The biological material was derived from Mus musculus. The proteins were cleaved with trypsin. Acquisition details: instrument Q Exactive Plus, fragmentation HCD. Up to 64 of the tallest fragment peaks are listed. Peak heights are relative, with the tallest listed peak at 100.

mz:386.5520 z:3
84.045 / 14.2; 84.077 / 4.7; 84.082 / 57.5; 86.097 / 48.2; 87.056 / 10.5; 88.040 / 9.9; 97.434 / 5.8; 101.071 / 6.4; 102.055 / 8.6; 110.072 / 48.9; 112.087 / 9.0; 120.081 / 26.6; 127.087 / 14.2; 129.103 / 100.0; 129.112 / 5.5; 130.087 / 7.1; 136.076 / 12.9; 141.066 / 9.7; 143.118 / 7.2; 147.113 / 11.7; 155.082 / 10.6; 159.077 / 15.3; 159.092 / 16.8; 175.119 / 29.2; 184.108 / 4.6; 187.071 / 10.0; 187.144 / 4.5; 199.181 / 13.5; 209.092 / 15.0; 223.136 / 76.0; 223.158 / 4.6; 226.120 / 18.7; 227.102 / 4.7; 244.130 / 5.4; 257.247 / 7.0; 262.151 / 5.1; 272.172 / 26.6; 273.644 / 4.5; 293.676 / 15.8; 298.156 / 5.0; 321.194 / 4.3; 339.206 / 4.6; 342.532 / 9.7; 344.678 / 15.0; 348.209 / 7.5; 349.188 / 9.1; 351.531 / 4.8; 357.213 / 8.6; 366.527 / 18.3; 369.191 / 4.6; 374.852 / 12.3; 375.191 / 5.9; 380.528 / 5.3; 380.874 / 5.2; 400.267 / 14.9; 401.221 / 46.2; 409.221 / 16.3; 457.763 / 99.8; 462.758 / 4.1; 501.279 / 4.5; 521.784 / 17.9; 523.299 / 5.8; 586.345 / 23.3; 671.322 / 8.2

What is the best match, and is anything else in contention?
DKLIQDNRR
Reliability: firm
Alternative assignments: none

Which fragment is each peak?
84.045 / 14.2 imm Q-17; 84.077 / 4.7 unassigned; 84.082 / 57.5 imm K-17; 86.097 / 48.2 imm L/I; 87.056 / 10.5 imm N; 88.040 / 9.9 a1; 97.434 / 5.8 unassigned; 101.071 / 6.4 imm Q; 102.055 / 8.6 unassigned; 110.072 / 48.9 unassigned; 112.087 / 9.0 imm R-17; 120.081 / 26.6 unassigned; 127.087 / 14.2 unassigned; 129.103 / 100.0 unassigned; 129.112 / 5.5 imm R; 130.087 / 7.1 unassigned; 136.076 / 12.9 unassigned; 141.066 / 9.7 unassigned; 143.118 / 7.2 unassigned; 147.113 / 11.7 unassigned; 155.082 / 10.6 unassigned; 159.077 / 15.3 unassigned; 159.092 / 16.8 unassigned; 175.119 / 29.2 y1; 184.108 / 4.6 unassigned; 187.071 / 10.0 unassigned; 187.144 / 4.5 unassigned; 199.181 / 13.5 unassigned; 209.092 / 15.0 unassigned; 223.136 / 76.0 y3^2; 223.158 / 4.6 unassigned; 226.120 / 18.7 b2-18; 227.102 / 4.7 b2-17; 244.130 / 5.4 b2; 257.247 / 7.0 unassigned; 262.151 / 5.1 unassigned; 272.172 / 26.6 unassigned; 273.644 / 4.5 unassigned; 293.676 / 15.8 unassigned; 298.156 / 5.0 unassigned; 321.194 / 4.3 unassigned; 339.206 / 4.6 b3-18; 342.532 / 9.7 unassigned; 344.678 / 15.0 y5^2; 348.209 / 7.5 y8^3; 349.188 / 9.1 unassigned; 351.531 / 4.8 unassigned; 357.213 / 8.6 b3; 366.527 / 18.3 unassigned; 369.191 / 4.6 unassigned; 374.852 / 12.3 unassigned; 375.191 / 5.9 unassigned; 380.528 / 5.3 unassigned; 380.874 / 5.2 prec-17^3; 400.267 / 14.9 unassigned; 401.221 / 46.2 y6^2; 409.221 / 16.3 unassigned; 457.763 / 99.8 y7^2; 462.758 / 4.1 unassigned; 501.279 / 4.5 unassigned; 521.784 / 17.9 unassigned; 523.299 / 5.8 unassigned; 586.345 / 23.3 unassigned; 671.322 / 8.2 y5-17